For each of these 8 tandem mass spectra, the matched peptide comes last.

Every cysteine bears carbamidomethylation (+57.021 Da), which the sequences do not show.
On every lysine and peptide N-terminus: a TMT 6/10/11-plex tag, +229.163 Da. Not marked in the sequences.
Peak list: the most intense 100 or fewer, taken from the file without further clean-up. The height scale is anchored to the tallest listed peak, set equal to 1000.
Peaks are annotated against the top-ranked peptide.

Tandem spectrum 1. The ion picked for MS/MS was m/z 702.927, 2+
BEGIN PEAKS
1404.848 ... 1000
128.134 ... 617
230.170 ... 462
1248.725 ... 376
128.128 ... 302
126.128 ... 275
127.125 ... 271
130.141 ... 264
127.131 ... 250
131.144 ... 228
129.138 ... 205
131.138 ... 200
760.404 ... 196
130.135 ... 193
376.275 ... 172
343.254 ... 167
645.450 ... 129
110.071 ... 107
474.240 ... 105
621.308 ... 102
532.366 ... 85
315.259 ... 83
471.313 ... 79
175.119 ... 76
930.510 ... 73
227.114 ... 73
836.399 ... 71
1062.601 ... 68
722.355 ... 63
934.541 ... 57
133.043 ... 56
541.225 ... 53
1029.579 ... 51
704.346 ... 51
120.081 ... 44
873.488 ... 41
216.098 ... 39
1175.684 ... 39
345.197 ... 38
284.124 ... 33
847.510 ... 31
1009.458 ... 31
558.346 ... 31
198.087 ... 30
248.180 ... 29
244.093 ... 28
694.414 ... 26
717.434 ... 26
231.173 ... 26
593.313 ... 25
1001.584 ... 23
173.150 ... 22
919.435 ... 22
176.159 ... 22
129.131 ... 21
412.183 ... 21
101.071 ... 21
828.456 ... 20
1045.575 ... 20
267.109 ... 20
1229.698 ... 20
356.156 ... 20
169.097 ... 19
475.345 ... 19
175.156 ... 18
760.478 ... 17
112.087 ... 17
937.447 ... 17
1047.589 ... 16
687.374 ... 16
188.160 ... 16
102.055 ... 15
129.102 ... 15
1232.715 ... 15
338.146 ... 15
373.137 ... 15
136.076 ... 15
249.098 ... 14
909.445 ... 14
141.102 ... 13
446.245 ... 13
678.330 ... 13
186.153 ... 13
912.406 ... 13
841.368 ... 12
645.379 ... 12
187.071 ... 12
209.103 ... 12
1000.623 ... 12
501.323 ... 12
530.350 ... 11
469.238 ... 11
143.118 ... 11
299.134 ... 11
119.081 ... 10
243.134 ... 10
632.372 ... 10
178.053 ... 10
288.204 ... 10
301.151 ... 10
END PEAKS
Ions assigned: 376.275 -> y1 +K; 475.345 -> y2 +V; 532.366 -> y3 +G; 645.450 -> y4 +L; 760.478 -> y5 +D; 847.510 -> y6 +S; 934.541 -> y7 +S; 1062.601 -> y8 +Q; 343.254 -> b1 +L; 471.313 -> b2 +Q; 558.346 -> b3 +S; 645.379 -> b4 +S; 760.404 -> b5 +D; 873.488 -> b6 +L; 930.510 -> b7 +G; 1029.579 -> b8 +V; 1045.575 -> y8-NH3; 315.259 -> a1; 530.350 -> a3; 1001.584 -> a8; 694.414 -> precursor-NH3 2+; 1404.848 -> precursor; 101.071 -> imm Q; 230.170 -> intact tag; 126.128 -> reporter ion; 127.125 -> reporter ion; 127.131 -> reporter ion; 128.128 -> reporter ion; 128.134 -> reporter ion; 129.131 -> reporter ion; 129.138 -> reporter ion; 130.135 -> reporter ion; 130.141 -> reporter ion; 131.138 -> reporter ion; 131.144 -> reporter ion; 231.173 -> intact tag isotope
Call: LQSSDLGVK
Conf.: 99%

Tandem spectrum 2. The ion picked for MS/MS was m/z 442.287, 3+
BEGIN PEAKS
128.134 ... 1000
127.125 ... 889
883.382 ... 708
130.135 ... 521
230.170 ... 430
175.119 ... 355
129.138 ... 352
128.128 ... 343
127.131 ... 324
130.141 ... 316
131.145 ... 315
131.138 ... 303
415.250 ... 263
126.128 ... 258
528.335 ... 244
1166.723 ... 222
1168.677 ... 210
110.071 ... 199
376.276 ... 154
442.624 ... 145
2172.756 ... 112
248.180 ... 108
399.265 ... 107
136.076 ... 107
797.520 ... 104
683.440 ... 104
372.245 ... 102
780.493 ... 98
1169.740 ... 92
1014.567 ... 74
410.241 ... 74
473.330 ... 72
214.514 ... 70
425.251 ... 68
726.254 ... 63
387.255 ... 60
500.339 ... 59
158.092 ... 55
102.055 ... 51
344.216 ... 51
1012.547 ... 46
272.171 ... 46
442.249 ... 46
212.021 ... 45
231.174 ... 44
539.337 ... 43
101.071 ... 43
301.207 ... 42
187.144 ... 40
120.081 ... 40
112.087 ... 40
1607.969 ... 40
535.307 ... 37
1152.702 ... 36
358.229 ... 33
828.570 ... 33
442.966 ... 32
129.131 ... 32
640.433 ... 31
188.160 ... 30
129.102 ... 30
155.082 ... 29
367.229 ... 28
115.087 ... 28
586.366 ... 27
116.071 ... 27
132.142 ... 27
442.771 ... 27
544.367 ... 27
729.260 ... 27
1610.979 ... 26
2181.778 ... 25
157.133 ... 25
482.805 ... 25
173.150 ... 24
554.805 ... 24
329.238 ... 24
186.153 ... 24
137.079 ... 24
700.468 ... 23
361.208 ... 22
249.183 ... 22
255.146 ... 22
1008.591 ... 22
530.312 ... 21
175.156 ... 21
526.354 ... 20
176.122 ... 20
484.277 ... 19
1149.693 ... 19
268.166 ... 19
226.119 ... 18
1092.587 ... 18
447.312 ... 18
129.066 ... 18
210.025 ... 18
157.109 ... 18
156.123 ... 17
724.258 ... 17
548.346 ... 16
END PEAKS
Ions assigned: 175.119 -> y1 +R; 700.468 -> y4 +PAK; 797.520 -> y5 +P; 399.265 -> y5 2+; 344.216 -> b2 +GG; 415.250 -> b3 +A; 528.335 -> b4 +L; 157.109 -> y1-H2O; 158.092 -> y1-NH3; 683.440 -> y4-NH3; 780.493 -> y5-NH3; 387.255 -> a3; 500.339 -> a4; 526.354 -> int PAK; 112.087 -> imm R-NH3; 230.170 -> intact tag; 126.128 -> reporter ion; 127.125 -> reporter ion; 127.131 -> reporter ion; 128.128 -> reporter ion; 128.134 -> reporter ion; 129.131 -> reporter ion; 129.138 -> reporter ion; 130.135 -> reporter ion; 130.141 -> reporter ion; 131.138 -> reporter ion; 131.145 -> reporter ion; 132.142 -> reporter ion isotope; 176.122 -> y1 isotope; 231.174 -> intact tag isotope
Call: GGALPPAKR
Conf.: 99%

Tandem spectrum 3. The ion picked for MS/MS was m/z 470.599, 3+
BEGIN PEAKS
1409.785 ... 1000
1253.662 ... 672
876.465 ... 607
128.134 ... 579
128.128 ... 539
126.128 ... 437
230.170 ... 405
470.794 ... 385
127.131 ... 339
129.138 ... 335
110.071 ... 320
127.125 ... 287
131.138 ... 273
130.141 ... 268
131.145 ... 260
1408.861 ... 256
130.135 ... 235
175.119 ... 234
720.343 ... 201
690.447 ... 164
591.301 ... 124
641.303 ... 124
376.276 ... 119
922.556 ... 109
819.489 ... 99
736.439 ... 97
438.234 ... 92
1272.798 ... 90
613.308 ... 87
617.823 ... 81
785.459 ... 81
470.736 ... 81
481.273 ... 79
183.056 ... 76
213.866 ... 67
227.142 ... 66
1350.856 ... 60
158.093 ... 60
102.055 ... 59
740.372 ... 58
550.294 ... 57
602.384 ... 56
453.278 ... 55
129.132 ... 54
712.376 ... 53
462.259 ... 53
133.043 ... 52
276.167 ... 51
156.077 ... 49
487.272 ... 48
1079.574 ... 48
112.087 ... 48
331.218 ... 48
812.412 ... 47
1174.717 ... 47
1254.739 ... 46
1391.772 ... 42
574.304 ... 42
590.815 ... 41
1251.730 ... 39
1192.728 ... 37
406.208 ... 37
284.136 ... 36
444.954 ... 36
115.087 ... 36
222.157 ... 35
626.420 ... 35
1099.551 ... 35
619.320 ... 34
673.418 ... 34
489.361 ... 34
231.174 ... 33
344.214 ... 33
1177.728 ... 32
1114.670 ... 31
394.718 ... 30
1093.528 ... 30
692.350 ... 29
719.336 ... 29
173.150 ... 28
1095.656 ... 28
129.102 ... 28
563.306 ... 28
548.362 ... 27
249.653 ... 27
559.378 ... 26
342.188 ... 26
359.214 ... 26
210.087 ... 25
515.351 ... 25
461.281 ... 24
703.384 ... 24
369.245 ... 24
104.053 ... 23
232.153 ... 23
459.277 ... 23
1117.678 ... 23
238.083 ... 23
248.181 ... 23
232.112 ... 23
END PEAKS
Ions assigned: 175.119 -> y1 +R; 690.447 -> y4 +ASK; 819.489 -> y5 +E; 1079.574 -> y7 +ME; 331.218 -> b1 +T; 462.259 -> b2 +M; 591.301 -> b3 +E; 720.343 -> b4 +E; 158.093 -> y1-NH3; 515.351 -> y2-NH3; 602.384 -> y3-NH3; 673.418 -> y4-NH3; 563.306 -> a3; 692.350 -> a4; 1409.785 -> precursor; 102.055 -> imm E; 104.053 -> imm M; 112.087 -> imm R-NH3; 230.170 -> intact tag; 126.128 -> reporter ion; 127.125 -> reporter ion; 127.131 -> reporter ion; 128.128 -> reporter ion; 128.134 -> reporter ion; 129.132 -> reporter ion; 129.138 -> reporter ion; 130.135 -> reporter ion; 130.141 -> reporter ion; 131.138 -> reporter ion; 131.145 -> reporter ion; 231.174 -> intact tag isotope
Call: TMEEASKR
Conf.: 98%

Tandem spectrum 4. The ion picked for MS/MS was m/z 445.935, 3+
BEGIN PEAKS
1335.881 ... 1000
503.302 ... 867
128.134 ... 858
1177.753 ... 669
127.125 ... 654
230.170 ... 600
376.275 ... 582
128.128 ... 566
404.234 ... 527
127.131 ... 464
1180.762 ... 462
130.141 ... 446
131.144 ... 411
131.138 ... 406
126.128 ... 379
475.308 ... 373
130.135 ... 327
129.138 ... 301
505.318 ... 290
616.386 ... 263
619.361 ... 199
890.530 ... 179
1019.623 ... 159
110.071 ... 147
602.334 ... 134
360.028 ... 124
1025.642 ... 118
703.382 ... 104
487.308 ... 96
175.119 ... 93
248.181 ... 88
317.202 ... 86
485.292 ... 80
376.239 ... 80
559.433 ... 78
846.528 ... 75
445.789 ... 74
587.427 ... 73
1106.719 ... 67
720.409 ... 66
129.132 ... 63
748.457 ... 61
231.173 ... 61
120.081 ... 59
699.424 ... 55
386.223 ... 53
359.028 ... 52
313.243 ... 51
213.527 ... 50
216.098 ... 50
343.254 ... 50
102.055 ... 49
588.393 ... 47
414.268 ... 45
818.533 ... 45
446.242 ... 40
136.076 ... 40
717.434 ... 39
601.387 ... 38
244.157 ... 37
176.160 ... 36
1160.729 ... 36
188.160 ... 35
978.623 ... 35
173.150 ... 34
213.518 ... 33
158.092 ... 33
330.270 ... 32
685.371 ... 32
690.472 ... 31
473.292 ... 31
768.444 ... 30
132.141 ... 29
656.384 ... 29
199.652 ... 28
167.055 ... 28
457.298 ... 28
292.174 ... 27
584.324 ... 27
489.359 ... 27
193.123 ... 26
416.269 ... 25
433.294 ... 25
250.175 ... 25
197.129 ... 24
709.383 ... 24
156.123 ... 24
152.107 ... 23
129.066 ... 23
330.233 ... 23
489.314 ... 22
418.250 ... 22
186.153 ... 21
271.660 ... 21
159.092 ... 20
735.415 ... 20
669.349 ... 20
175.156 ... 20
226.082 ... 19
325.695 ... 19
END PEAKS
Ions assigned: 376.275 -> y1 +K; 505.318 -> y2 +E; 619.361 -> y3 +N; 720.409 -> y4 +T; 317.202 -> b1 +S; 404.234 -> b2 +S; 503.302 -> b3 +V; 616.386 -> b4 +L; 717.434 -> b5 +T; 487.308 -> y2-H2O; 244.157 -> y2-H2O 2+; 602.334 -> y3-NH3; 703.382 -> y4-NH3; 386.223 -> b2-H2O; 485.292 -> b3-H2O; 699.424 -> b5-H2O; 376.239 -> a2; 475.308 -> a3; 588.393 -> a4; 216.098 -> int TN; 102.055 -> imm E; 230.170 -> intact tag; 126.128 -> reporter ion; 127.125 -> reporter ion; 127.131 -> reporter ion; 128.128 -> reporter ion; 128.134 -> reporter ion; 129.132 -> reporter ion; 129.138 -> reporter ion; 130.135 -> reporter ion; 130.141 -> reporter ion; 131.138 -> reporter ion; 131.144 -> reporter ion; 132.141 -> reporter ion isotope; 231.173 -> intact tag isotope
Call: SSVLTNEK
Conf.: 99%

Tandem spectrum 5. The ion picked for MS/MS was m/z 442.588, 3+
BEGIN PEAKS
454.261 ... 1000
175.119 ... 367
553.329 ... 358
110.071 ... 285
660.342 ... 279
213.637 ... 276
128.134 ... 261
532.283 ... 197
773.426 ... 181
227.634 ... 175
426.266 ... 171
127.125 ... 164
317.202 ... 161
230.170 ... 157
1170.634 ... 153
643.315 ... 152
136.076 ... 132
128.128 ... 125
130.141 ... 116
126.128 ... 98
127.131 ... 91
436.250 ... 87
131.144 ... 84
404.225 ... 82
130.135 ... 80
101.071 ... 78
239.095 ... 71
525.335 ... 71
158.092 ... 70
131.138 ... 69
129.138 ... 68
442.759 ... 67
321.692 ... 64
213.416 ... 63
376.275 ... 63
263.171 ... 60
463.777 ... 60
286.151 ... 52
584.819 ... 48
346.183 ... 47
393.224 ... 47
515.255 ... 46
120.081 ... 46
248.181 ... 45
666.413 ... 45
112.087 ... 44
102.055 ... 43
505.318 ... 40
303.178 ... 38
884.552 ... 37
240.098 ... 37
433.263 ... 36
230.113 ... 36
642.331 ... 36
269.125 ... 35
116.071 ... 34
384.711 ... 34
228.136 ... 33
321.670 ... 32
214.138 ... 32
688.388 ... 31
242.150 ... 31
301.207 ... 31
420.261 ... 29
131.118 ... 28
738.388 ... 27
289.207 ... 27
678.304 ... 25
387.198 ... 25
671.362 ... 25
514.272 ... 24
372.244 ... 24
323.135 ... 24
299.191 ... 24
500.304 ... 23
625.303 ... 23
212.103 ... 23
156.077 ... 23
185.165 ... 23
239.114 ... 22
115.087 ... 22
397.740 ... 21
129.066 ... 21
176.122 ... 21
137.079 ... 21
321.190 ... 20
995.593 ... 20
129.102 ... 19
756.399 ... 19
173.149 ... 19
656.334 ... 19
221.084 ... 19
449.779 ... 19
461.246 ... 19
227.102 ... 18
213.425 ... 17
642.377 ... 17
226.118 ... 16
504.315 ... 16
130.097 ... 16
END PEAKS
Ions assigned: 175.119 -> y1 +R; 303.178 -> y2 +Q; 404.225 -> y3 +T; 532.283 -> y4 +Q; 660.342 -> y5 +Q; 773.426 -> y6 +L; 317.202 -> b1 +S; 454.261 -> b2 +H; 227.634 -> b2 2+; 553.329 -> b3 +V; 666.413 -> b4 +L; 397.740 -> b5 2+ +Q; 158.092 -> y1-NH3; 286.151 -> y2-NH3; 387.198 -> y3-NH3; 514.272 -> y4-H2O; 515.255 -> y4-NH3; 642.331 -> y5-H2O; 643.315 -> y5-NH3; 321.670 -> y5-H2O 2+; 756.399 -> y6-NH3; 436.250 -> b2-H2O; 289.207 -> a1; 426.266 -> a2; 525.335 -> a3; 212.103 -> int QT-H2O; 230.113 -> int QT; 242.150 -> int LQ; 101.071 -> imm Q; 110.071 -> imm H; 112.087 -> imm R-NH3; 230.170 -> intact tag; 126.128 -> reporter ion; 127.125 -> reporter ion; 127.131 -> reporter ion; 128.128 -> reporter ion; 128.134 -> reporter ion; 129.138 -> reporter ion; 130.135 -> reporter ion; 130.141 -> reporter ion; 131.138 -> reporter ion; 131.144 -> reporter ion; 176.122 -> y1 isotope; 228.136 -> b2 2+ isotope
Call: SHVLQQTQR
Conf.: 99%

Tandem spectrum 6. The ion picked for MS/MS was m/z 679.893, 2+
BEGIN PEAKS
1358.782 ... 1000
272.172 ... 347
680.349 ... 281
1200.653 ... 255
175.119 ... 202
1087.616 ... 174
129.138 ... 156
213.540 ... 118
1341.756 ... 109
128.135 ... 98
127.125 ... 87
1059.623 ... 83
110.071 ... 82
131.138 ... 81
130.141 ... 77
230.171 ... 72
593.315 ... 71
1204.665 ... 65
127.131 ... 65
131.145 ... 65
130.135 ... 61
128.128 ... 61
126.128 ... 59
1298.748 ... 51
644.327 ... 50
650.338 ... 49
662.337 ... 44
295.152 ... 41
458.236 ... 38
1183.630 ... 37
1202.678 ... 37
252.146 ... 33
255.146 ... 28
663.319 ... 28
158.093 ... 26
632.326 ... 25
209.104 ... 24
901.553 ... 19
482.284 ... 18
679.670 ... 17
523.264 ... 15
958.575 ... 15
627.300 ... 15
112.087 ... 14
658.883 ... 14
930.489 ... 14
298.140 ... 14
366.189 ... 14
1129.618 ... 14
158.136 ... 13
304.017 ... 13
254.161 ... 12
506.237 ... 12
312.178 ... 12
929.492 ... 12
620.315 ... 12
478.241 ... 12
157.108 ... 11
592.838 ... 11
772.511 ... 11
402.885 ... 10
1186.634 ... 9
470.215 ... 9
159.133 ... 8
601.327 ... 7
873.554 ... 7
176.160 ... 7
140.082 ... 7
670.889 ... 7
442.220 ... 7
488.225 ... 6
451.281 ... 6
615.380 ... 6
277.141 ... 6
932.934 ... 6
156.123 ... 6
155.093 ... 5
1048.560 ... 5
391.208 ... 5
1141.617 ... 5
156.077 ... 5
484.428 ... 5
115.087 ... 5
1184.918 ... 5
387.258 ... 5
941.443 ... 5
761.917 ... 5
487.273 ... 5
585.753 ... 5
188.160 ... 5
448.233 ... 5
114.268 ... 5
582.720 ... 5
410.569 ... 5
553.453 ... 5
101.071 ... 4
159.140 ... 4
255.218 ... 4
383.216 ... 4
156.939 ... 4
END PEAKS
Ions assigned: 175.119 -> y1 +R; 272.172 -> y2 +P; 458.236 -> y4 +GE; 772.511 -> b3 +GQK; 901.553 -> b4 +E; 451.281 -> b4 2+; 958.575 -> b5 +G; 1087.616 -> b6 +E; 592.838 -> b7 2+ +P; 157.108 -> y1-H2O; 158.093 -> y1-NH3; 254.161 -> y2-H2O; 255.146 -> y2-NH3; 387.258 -> a2; 873.554 -> a4; 1059.623 -> a6; 670.889 -> precursor-H2O 2+; 1358.782 -> precursor; 101.071 -> imm Q; 112.087 -> imm R-NH3; 230.171 -> intact tag; 126.128 -> reporter ion; 127.125 -> reporter ion; 127.131 -> reporter ion; 128.128 -> reporter ion; 128.135 -> reporter ion; 129.138 -> reporter ion; 130.135 -> reporter ion; 130.141 -> reporter ion; 131.138 -> reporter ion; 131.145 -> reporter ion
Call: GQKEGEPR
Conf.: 98%

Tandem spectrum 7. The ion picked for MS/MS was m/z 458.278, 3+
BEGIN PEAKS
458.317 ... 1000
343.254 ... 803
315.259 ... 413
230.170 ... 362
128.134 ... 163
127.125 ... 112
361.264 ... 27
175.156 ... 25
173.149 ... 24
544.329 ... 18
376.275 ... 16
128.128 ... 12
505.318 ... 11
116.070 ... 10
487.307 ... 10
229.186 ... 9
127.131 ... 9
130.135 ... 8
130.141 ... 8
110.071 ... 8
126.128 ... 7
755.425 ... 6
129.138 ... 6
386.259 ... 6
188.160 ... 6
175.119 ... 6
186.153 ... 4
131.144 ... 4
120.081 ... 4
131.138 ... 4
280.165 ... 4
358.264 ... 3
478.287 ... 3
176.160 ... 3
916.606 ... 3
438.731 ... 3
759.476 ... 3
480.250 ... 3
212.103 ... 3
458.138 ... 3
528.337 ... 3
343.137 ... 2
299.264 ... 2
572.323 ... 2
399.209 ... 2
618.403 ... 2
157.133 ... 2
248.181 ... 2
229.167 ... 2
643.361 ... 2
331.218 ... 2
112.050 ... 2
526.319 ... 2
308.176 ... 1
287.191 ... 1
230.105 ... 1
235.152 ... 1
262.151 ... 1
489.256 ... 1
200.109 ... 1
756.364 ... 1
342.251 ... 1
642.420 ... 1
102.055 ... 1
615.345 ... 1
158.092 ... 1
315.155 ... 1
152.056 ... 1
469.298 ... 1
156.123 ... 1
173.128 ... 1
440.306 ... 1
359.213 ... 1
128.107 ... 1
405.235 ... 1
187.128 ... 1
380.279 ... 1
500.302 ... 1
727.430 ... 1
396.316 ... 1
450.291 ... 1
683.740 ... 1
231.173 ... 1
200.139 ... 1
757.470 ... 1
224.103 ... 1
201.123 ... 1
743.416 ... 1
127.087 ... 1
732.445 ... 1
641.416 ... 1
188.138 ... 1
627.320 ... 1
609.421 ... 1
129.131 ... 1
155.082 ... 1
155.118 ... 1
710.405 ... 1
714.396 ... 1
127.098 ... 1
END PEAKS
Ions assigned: 376.275 -> y1 +K; 505.318 -> y2 +E; 618.403 -> y3 +I; 732.445 -> y4 +N; 287.191 -> b1 +G; 386.259 -> b2 +V; 487.307 -> b3 +T; 544.329 -> b4 +G; 755.425 -> b6 +PN; 469.298 -> b3-H2O; 526.319 -> b4-H2O; 358.264 -> a2; 727.430 -> a6; 102.055 -> imm E; 230.170 -> intact tag; 126.128 -> reporter ion; 127.125 -> reporter ion; 127.131 -> reporter ion; 128.128 -> reporter ion; 128.134 -> reporter ion; 129.131 -> reporter ion; 129.138 -> reporter ion; 130.135 -> reporter ion; 130.141 -> reporter ion; 131.138 -> reporter ion; 131.144 -> reporter ion; 231.173 -> intact tag isotope
Call: GVTGPNIEK
Conf.: 90%

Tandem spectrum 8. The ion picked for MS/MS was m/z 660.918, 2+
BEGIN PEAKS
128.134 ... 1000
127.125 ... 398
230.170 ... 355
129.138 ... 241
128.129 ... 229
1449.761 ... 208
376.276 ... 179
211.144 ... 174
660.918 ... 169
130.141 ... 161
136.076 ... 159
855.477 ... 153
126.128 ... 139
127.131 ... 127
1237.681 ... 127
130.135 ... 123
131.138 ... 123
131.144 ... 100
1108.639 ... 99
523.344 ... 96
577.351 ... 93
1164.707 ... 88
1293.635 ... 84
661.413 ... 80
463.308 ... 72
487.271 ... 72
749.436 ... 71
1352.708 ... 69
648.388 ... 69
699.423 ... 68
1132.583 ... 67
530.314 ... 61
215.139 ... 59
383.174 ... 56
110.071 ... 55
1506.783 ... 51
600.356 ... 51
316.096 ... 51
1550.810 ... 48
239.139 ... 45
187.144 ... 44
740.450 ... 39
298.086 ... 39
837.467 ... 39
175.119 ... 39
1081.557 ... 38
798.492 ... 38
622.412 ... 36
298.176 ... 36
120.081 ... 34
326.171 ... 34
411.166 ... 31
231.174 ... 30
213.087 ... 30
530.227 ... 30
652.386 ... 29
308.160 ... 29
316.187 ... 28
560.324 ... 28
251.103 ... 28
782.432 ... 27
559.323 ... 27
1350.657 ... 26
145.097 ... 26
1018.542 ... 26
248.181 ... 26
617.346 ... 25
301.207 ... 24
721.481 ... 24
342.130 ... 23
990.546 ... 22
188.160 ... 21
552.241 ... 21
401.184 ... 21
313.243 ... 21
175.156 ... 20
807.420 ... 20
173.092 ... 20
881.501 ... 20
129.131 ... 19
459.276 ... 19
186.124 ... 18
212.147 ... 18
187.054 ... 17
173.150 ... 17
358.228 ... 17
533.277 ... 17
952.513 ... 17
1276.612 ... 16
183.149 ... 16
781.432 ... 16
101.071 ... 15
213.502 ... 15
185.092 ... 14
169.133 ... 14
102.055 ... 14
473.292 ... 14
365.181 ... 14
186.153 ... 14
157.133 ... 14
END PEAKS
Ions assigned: 376.276 -> y1 +K; 523.344 -> y2 +F; 622.412 -> y3 +V; 721.481 -> y4 +V; 301.207 -> b1 +A; 358.228 -> b2 +G; 487.271 -> b3 +E; 600.356 -> b4 +I; 699.423 -> b5 +V; 798.492 -> b6 +V; 459.276 -> a3; 660.918 -> precursor 2+; 102.055 -> imm E; 120.081 -> imm F; 230.170 -> intact tag; 126.128 -> reporter ion; 127.125 -> reporter ion; 127.131 -> reporter ion; 128.129 -> reporter ion; 128.134 -> reporter ion; 129.131 -> reporter ion; 129.138 -> reporter ion; 130.135 -> reporter ion; 130.141 -> reporter ion; 131.138 -> reporter ion; 131.144 -> reporter ion; 231.174 -> intact tag isotope
Call: AGEIVVFK
Conf.: 99%

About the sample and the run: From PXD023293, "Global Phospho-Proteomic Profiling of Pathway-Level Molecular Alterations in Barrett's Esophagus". Sample: Homo sapiens. Digestion: trypsin. Mass spectrometer used: Q Exactive HF-X. Peaks come from MaxQuant's processed lists, in which most multiply charged fragments are given as 1+.